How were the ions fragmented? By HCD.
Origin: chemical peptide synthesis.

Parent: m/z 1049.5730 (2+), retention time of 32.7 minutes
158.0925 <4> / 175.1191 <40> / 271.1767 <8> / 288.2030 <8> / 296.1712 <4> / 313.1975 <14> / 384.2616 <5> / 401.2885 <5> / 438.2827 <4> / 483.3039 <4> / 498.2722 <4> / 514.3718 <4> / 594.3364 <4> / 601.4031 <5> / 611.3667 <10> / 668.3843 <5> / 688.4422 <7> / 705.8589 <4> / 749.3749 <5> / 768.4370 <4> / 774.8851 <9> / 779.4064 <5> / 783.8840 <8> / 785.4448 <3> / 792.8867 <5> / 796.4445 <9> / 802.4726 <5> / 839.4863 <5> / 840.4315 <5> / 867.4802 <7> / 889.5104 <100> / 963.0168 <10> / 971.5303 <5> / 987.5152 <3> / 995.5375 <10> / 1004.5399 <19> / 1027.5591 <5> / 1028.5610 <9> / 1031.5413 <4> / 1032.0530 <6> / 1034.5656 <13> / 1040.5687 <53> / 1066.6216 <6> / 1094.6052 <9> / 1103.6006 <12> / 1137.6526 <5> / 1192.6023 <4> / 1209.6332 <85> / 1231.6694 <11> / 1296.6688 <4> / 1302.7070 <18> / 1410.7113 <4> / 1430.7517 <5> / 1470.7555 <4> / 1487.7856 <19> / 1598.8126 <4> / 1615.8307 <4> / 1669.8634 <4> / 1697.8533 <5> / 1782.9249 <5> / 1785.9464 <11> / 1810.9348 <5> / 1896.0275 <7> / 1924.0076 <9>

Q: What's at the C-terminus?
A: The residue is arginine (R).

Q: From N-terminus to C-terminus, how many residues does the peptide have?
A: It has 20 residues.

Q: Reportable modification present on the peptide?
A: No, none to report.

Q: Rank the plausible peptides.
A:
1. VGRGLQGQAQVDSNSSLILR, 99%

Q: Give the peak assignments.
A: 158.0925 -> y1-NH3, 175.1191 -> y1, 271.1767 -> y2-NH3, 288.2030 -> y2, 296.1712 -> b3-NH3, 313.1975 -> b3, 384.2616 -> y3-NH3, 401.2885 -> y3, 483.3039 -> b5, 498.2722 -> b10²⁺, 514.3718 -> y4, 594.3364 -> b6-NH3, 601.4031 -> y5, 611.3667 -> b6, 668.3843 -> b7, 688.4422 -> y6, 705.8589 -> b14²⁺, 749.3749 -> b15²⁺, 779.4064 -> b8-NH3, 783.8840 -> b16-H2O²⁺, 785.4448 -> y7-NH3, 792.8867 -> b16²⁺, 796.4445 -> b8, 802.4726 -> y7, 839.4863 -> a9, 840.4315 -> b17-H2O²⁺, 867.4802 -> b9, 889.5104 -> y8, 963.0168 -> y18-NH3²⁺, 971.5303 -> y18²⁺, 987.5152 -> y9-NH3, 995.5375 -> b10, 1004.5399 -> y9, 1040.5687 -> precursor-H2O²⁺, 1094.6052 -> b11, 1103.6006 -> y10, 1192.6023 -> b12-NH3, 1209.6332 -> b12, 1231.6694 -> y11, 1296.6688 -> b13, 1302.7070 -> y12, 1410.7113 -> b14, 1430.7517 -> y13, 1470.7555 -> y14-NH3, 1487.7856 -> y14, 1598.8126 -> y15-NH3, 1615.8307 -> y15, 1669.8634 -> a17, 1697.8533 -> b17, 1785.9464 -> y17, 1810.9348 -> b18, 1896.0275 -> a19, 1924.0076 -> b19

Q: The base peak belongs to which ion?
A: mz=889.5104; ion=y8; description=the last 8 residues (SNSSLILR), charge 1+

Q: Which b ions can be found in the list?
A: b3, b5, b6, b7, b8, b9, b10, b11, b12, b13, b14, b15, b16, b17, b18 and b19.

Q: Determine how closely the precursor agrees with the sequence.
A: Expected m/z 1049.5718; deviation +1.1 ppm.